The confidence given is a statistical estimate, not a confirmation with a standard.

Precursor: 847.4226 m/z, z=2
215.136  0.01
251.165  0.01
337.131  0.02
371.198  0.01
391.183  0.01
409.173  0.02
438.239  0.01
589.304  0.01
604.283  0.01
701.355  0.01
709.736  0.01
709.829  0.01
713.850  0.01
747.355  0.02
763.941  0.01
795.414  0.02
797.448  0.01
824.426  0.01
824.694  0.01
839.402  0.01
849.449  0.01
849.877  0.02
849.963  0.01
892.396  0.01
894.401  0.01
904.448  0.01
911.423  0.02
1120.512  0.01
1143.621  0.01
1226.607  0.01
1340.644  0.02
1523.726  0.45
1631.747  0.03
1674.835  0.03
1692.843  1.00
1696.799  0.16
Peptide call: GLPSTYNK[hydroxyisobutyryl]DLQEDK, doubtful
Precursor neutral mass: 1692.831 Da
Annotated peaks:
y12 1523.726
y6 747.355
b5-18 438.239
y3 391.183
y11^2 713.850

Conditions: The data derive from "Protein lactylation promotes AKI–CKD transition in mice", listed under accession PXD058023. The analysed material came from Mus musculus. Sample conditions: material: kidney. Peptides were generated by digestion with trypsin. Note that the instrument was timsTOF Pro. Peaks come from MaxQuant's processed lists, in which most multiply charged fragments are given as 1+.